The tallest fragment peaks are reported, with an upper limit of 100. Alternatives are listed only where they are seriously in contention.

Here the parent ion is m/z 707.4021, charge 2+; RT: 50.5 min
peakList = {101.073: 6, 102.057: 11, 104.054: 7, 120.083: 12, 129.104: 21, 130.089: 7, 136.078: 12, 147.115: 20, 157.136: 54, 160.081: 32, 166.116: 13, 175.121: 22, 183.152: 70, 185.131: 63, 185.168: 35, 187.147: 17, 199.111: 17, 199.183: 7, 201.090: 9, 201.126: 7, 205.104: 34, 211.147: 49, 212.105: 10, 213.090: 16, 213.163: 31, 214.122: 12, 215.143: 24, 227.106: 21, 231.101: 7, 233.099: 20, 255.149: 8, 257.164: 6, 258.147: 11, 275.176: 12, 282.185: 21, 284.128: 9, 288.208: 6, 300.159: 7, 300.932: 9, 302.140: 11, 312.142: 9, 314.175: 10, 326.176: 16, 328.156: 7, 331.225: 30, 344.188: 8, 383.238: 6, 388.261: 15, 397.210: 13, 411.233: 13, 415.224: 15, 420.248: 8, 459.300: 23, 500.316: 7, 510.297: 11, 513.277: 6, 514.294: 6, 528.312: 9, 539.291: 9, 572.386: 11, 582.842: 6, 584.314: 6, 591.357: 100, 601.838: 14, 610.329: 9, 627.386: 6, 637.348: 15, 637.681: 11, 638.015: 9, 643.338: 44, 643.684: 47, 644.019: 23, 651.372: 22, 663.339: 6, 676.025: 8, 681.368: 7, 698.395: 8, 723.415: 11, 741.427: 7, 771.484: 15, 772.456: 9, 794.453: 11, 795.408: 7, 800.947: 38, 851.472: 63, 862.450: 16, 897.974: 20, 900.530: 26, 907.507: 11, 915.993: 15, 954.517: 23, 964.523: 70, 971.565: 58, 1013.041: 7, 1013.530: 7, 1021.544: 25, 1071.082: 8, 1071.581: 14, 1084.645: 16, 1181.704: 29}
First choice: MTPLAEQALALQK
Chance of being right: 99%
Not ruled out: none
Chemical formula: C62H108N16O19S | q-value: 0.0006 | Organism: Brochothrix thermosphacta
What each peak is: 591.36 y11^2, 971.57 y9, 205.10 a2, 1181.70 y11, 900.53 y8, 459.30 y4, 129.10 y1-H2O, 282.19 internal PLA, 147.12 y1, 233.10 b2, 1084.65 y10, 771.48 y7, 388.26 y3, 411.23 internal PLAE, 275.18 y2, 572.39 y5, 258.15 y2-NH3, 102.06 imm(E), 314.18 internal LAE, 539.29 internal PLAEQ, 610.33 internal PLAEQA, 312.14 b3-H2O, 698.40 precursor-H2O^2, 104.05 imm(M), 130.09 y1-NH3, 101.07 imm(Q), 257.16 y2-H2O, 582.84 y11-NH3^2

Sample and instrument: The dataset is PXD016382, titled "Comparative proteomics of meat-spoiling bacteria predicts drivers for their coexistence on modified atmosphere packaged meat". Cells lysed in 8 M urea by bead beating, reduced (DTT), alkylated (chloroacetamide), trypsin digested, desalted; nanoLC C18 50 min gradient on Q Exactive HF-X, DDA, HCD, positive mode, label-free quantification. Sample details: material: bacterial cells; medium: meat simulation medium; time: exponential growth phase. enzyme=trypsin. Precursors were fragmented using HCD; instrument: Q Exactive HF-X.